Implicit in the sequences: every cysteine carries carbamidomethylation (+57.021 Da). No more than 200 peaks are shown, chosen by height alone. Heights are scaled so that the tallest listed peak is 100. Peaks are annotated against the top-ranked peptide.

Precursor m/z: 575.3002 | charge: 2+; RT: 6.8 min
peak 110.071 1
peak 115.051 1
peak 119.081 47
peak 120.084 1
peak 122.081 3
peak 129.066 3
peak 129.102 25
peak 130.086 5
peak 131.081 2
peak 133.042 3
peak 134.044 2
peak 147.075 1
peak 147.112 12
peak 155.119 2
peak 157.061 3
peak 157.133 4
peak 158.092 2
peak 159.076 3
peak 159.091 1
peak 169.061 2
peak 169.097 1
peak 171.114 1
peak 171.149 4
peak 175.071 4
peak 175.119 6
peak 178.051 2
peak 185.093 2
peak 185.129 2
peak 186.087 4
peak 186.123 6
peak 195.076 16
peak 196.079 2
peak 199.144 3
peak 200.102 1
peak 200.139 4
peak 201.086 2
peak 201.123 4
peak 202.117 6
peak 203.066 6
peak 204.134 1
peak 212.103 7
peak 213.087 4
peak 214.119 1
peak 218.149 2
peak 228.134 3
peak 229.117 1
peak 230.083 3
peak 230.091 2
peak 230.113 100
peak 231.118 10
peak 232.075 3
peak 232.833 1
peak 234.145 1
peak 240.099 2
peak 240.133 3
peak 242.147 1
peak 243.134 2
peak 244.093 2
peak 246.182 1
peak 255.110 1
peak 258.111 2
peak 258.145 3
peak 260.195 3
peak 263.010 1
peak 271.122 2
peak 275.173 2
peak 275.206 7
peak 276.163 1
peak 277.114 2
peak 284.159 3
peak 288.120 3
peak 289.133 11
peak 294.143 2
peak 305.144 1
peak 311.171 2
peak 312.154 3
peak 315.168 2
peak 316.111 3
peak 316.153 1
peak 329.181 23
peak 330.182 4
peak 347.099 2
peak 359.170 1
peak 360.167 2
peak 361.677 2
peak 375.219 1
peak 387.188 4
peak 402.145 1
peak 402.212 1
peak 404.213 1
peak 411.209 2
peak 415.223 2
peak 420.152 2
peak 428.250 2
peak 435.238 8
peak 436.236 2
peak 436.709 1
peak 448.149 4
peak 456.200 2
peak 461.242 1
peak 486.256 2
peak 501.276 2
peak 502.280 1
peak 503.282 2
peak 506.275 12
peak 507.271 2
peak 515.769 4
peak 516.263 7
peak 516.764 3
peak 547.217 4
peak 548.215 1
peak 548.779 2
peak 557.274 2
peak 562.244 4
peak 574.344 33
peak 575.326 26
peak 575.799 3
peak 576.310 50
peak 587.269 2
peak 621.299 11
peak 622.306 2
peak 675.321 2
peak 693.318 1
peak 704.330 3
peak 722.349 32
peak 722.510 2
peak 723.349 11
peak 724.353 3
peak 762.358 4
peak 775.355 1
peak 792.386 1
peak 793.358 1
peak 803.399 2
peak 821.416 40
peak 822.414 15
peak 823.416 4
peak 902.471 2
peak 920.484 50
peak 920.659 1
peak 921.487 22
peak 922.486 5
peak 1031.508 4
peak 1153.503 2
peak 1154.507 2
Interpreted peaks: {"129.102": "y1-H2O", "130.086": "y1-NH3", "133.042": "imm. C(cam)", "147.112": "y1", "171.149": "internal VV-CO", "199.144": "internal VV", "200.139": "internal QV-CO", "201.123": "internal VT", "202.117": "a2", "212.103": "b2-H2O", "213.087": "b2-NH3", "228.134": "internal QV", "230.113": "b2", "231.118": "b2 13C", "232.075": "internal AC", "275.206": "y2", "288.120": "internal TDA", "289.133": "internal CK", "311.171": "b3-H2O", "312.154": "b3-NH3", "329.181": "b3", "330.182": "b3 13C", "347.099": "internal DAC", "360.167": "internal ACK", "361.677": "y6^2+", "387.188": "internal VTDA", "402.212": "y7-H2O^2+", "411.209": "y7^2+", "428.250": "b4", "435.238": "y3", "448.149": "internal TDAC", "506.275": "y4", "515.769": "y9-H2O^2+", "516.263": "y9-NH3^2+", "516.764": "y9-NH3^2+ 13C", "621.299": "y5", "622.306": "y5 13C", "704.330": "y6-H2O", "722.349": "y6", "723.349": "y6 13C", "724.353": "y6 13C2", "803.399": "y7-H2O", "821.416": "y7", "822.414": "y7 13C", "823.416": "y7 13C2", "902.471": "y8-H2O", "920.484": "y8", "921.487": "y8 13C", "922.486": "y8 13C2", "1031.508": "y9-NH3"}
Putative peptide: TQVVTDACKK (confidence 0.99)
Modified residues: only the fixed ones; Precursor error: -0.1 ppm; Bond coverage: 8 of 9

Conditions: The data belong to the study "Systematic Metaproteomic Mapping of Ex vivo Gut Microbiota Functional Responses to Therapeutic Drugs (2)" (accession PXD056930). The sample: organism: human gut metagenome; material: feces (ex vivo cultured gut microbiota). The protease here was trypsin. Which instrument and fragmentation? Orbitrap Exploris 480 and HCD.